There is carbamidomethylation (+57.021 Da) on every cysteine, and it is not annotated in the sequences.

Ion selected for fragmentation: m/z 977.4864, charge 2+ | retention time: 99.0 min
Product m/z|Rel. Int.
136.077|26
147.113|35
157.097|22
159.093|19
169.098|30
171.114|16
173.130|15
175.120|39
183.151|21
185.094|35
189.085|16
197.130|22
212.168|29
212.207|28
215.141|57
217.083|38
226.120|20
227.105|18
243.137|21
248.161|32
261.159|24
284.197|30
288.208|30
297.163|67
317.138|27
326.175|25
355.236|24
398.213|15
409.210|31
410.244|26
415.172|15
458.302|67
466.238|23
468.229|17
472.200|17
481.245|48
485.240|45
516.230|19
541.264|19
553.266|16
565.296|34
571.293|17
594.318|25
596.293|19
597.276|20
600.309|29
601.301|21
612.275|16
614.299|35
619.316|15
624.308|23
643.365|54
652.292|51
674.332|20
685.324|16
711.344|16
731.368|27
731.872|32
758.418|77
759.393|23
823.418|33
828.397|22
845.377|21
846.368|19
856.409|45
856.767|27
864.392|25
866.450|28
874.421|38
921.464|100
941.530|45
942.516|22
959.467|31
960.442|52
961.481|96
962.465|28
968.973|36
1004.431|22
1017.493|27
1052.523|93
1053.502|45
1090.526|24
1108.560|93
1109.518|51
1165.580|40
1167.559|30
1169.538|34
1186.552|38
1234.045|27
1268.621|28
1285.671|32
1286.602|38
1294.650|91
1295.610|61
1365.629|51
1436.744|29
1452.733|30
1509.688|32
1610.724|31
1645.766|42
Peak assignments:
y1 +K 147.113
y2 +N 261.159
y3 +H 398.213
y4 +S 485.240
y5 +E 614.299
y8 +SFL 961.481
y8++ 481.245
y9 +F 1108.560
y10 +W 1294.650
y13 +GSA 1509.688
y15++ +TT 856.409
b2 +EI 243.137
y4-NH3 468.229
y5-H2O 596.293
y5-NH3 597.276
y9-H2O 1090.526
y11-H2O++ 674.332
b3-H2O 326.175
b8-H2O 828.397
a2 215.141
precursor-NH3++ 968.973
imm(W) 159.093
Best match: EITTGSAWFSFLESHNK
Confidence: high, 99%
Modifications: none; Calculated monoisotopic mass: 1952.9268 Da; Explained intensity: 25%; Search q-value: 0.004; Protein match: Astrocytic phosphoprotein PEA-15 (PEA15, Q15121); Location: 38-54

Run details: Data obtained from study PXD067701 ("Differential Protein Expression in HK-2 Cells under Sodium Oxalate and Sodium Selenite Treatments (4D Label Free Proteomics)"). The sample originates from Homo sapiens. Conditions of this sample: strain: HK-2; material: cells. Enzyme used for proteolysis: trypsin. Data were collected with HCD fragmentation on Q Exactive.